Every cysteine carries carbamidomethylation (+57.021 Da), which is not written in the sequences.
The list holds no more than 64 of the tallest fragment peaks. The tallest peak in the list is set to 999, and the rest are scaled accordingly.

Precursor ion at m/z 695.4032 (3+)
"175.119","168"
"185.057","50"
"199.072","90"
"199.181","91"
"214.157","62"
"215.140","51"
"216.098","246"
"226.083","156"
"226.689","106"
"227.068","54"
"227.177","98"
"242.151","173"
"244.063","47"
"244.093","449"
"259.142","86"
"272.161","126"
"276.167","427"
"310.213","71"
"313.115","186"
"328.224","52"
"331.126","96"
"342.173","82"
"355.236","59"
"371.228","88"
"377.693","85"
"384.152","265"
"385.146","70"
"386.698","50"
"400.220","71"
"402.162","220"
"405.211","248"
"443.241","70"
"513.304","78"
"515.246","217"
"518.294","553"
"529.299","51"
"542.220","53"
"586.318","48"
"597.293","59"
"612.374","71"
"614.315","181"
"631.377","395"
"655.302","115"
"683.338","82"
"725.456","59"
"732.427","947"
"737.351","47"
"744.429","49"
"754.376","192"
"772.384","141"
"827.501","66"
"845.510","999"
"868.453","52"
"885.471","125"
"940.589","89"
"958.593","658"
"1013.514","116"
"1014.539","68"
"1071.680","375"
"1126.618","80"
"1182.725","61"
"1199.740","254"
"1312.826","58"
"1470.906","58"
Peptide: NESAIVSAIQILLTLLETR
Confidence: near certain, 99%
Other possibilities: -
Modified residues: none; Chemical formula: C92H162N24O30; Precursor error: -0.5 ppm; Backbone bonds with an ion: 16 of 18; Species: Homo sapiens; Measured neutral mass: 2083.188 Da; Order not shown by the fragments: N1-E2, S7-A8
Assignments: y7 at 845.510; y6 at 732.427; y8 at 958.593; y4 at 518.294; b2 at 244.093; y2 at 276.167; y5 at 631.377; y9 at 1071.680; b4-18 at 384.152; y10 at 1199.740; y3 at 405.211; a2 at 216.098; b4 at 402.162; b5 at 515.246; b8-18 at 754.376; b3-18 at 313.115; b6 at 614.315; internal IQ at 242.151; y1 at 175.119; b2-18 at 226.083; b8 at 772.384; internal SAI at 272.161; b9 at 885.471; internal IL at 227.177; b3 at 331.126; internal IL-28 at 199.181; y8-18 at 940.589; internal SAIV at 371.228; y2-17 at 259.142; b7-18 at 683.338; b11 at 1126.618; internal SAIQ at 400.220; internal LLT-18 at 310.213; y7-18 at 827.501; internal IQ-28 at 214.157; b6-17 at 597.293; internal IQI at 355.236; y11 at 1312.826; b2-17 at 227.068; internal LLT at 328.224; internal LT at 215.140; a6 at 586.318

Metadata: Derived from Homo sapiens. Conditions of this sample: strain: HEK293T; material: nuclear extract; extract: pull-down with biotinylated G4-containing core promoter DNA; treatment: TMPyP4; dose: 20 µM. Cleavage enzyme: trypsin. The instrument was Orbitrap Exploris 480, and the fragmentation method was HCD.